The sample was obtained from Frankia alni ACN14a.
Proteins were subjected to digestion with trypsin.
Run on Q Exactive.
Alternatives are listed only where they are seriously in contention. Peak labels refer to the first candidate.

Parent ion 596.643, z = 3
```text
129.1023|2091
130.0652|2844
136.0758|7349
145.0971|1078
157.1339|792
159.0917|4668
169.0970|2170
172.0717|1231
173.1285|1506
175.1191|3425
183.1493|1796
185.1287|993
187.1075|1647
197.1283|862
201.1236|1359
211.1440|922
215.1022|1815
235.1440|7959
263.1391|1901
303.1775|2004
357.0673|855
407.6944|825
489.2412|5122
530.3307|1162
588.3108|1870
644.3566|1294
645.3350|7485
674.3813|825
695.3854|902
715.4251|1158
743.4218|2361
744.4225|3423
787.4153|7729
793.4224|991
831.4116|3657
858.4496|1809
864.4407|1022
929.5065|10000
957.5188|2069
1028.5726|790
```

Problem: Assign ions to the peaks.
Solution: 175.12 y1 +R, 303.18 y3 +GA, 489.24 y5 +GE, 588.31 y6 +V, 645.34 y7 +G, 831.41 y8 +W, 787.42 y14++, 215.10 b2 +VD, 695.39 b6, 858.45 b7 +Y, 957.52 b8 +V, 407.69 y8-NH3++, 187.11 a2, 644.36 int PNRIY, 743.42 int PNRIYV, 136.08 imm(Y), 159.09 imm(W)

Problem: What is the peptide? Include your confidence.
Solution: VDPNRIYVWGVGEGAR, 99%
Likely co-fragmented peptide: YVGQVDELLR/2 at m/z 596.32, with 263.14 b2, 530.33 y4, 744.42 y6, 929.51 y8, 1028.57 y9